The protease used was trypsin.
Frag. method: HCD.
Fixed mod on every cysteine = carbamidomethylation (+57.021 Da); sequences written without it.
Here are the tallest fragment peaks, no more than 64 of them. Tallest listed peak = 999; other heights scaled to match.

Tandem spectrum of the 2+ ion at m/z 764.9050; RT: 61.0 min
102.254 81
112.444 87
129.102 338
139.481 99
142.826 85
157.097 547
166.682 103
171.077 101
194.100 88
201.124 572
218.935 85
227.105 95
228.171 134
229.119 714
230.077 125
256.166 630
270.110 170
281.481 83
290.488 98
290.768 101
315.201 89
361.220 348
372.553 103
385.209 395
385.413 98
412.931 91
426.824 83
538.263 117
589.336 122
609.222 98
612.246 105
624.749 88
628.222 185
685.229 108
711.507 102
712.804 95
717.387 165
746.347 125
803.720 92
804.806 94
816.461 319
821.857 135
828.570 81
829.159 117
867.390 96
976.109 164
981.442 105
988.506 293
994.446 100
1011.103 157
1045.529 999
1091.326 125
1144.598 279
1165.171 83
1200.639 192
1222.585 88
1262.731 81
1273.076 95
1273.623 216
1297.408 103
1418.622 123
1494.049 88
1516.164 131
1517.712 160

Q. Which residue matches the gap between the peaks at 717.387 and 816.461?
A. Observed difference: 99.074. Matching residue: valine (V). Residue mass: 99.068.

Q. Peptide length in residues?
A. Residue count: 14.

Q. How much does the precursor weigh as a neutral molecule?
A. By the relation M = (m/z − 1.00728) × 2, M is 1527.795 Da.

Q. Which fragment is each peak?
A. [(129.102, "a1"), (157.097, "b1"), (201.124, "int VE-28"), (228.171, "a2"), (229.119, "int VE"), (230.077, "int GGD"), (256.166, "b2"), (361.220, "y3"), (385.209, "b3"), (589.336, "y5"), (717.387, "y6"), (816.461, "y7"), (988.506, "y9"), (1045.529, "y10"), (1144.598, "y11")]

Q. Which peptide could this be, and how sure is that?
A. (carb)-LVEVGGDVQLDSVR
Probability correct: 99%

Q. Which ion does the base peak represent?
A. Peak at m/z 1045.529, assigned y10: the last 10 residues (GGDVQLDSVR), charge 1+.

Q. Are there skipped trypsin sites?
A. No, none.

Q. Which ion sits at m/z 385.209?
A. The signal at m/z 385.209 is annotated b3: the first 3 residues (LVE), charge 1+.